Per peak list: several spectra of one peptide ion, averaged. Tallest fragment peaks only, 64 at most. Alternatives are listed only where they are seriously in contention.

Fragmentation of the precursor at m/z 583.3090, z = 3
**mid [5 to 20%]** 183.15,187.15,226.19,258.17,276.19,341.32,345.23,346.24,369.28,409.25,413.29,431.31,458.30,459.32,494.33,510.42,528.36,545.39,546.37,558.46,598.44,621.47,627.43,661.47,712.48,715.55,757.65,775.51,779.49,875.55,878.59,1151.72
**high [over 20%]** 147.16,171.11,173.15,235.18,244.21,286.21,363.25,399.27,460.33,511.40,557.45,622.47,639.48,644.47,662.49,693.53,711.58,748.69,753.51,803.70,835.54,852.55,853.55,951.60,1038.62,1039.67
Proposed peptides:
1. YAQFSLSVVNQIHNK, almost certain
Mods: none
Molecular formula: C79H122N22O23
Theoretical neutral mass: 1746.9053 Da
Explained intensity: 52%
Identified fragments: y7 852.55 | y6 753.51 | y9 1038.62 | b2 235.18 | y4 511.40 | y1 147.16 | b3 363.25 | y8 951.60 | y12^2 693.53 | y9+i 1039.67 | y7+i 853.55 | y7-17 835.54 | y5-17 622.47 | b7^2 399.27 | y2-17 244.21 | y5 639.48 | b3-18 345.23 | y4-17 494.33 | y10 1151.72 | y5-18 621.47 | b4 510.42 | y13^2 757.65

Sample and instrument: The sample comes from Zea mays. Precursor fragmentation: HCD. The fragment scans are low resolution (about ±0.5 m/z).